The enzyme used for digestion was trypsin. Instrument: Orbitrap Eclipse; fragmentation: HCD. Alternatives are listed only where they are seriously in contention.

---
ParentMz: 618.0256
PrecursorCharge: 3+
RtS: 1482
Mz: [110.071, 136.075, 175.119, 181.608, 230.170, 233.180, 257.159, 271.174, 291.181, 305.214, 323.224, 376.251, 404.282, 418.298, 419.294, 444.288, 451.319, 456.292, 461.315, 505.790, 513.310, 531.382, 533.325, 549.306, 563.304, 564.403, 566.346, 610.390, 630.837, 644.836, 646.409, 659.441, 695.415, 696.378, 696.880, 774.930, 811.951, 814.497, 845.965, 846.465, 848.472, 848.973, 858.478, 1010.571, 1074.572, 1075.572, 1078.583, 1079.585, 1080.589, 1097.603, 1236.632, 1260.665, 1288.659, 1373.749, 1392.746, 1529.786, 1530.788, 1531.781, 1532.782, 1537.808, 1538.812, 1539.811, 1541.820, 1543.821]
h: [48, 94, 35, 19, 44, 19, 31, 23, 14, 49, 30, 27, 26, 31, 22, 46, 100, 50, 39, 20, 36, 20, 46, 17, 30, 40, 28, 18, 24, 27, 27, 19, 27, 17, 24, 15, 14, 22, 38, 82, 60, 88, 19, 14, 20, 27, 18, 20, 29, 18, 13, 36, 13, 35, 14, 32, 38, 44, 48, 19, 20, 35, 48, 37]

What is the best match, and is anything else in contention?
1. (+304.21)-RPPGYYSYLK(+304.21) 98%

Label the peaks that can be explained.
451.319 y1 +K(+304.21) | 564.403 y2 +L | 814.497 y4 +SY | 696.378 y9^2 | 461.315 b1 +(+304.21)-R | 563.304 b7^2 | 1288.659 b8 +Y | 644.836 b8^2 | 1373.749 y9-H2O | 271.174 b2-NH3^2 | 695.415 b4-NH3 | 858.478 b5-NH3 | 1260.665 a8 | 136.075 imm Y | 305.214 cleaved tag | 696.880 y9^2 13C